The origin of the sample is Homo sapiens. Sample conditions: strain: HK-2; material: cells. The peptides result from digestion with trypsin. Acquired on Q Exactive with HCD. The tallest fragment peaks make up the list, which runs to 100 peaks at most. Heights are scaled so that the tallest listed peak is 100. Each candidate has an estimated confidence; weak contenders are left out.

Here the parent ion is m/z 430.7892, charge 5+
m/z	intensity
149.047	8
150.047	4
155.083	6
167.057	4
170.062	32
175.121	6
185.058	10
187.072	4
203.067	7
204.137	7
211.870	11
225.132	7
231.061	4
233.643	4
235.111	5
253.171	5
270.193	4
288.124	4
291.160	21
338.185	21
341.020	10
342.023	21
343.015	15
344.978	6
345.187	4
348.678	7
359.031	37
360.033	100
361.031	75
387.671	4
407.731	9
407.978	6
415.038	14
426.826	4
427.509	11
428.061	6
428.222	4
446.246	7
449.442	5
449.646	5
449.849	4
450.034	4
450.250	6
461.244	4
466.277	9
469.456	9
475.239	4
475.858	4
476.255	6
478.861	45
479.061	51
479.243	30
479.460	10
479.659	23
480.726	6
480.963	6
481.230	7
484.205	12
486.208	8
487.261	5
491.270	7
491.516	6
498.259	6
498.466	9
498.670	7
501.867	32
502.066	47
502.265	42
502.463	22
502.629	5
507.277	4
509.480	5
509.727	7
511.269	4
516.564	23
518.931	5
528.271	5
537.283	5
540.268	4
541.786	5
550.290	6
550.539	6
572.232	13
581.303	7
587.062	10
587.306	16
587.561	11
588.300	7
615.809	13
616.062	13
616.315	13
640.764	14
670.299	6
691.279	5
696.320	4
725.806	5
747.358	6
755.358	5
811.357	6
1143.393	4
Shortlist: {"DDDRTPGLHGDC(cam)DDDKYR": "90%"}
Error: +15.3 ppm
Explained intensity: 14%
Bond coverage: 11 of 17
Species: Homo sapiens
Neutral mass: 2148.910 Da
Order not fixed by the main ion series: D3-T5, G7-L8, G10-C12
Fragment ions: 175.12: y1 | 203.07: a2 | 225.13: y3-NH3^2 | 231.06: b2 | 233.64: y3^2 | 291.16: y4^2 | 338.19: y2 | 427.51: y10^3 | 466.28: y3 | 484.21: y12^3 | 516.56: y13^3 | 572.23: y9^2 | 581.30: y4 | 640.76: y10^2 | 696.32: y5 | 725.81: y12^2 | 811.36: y6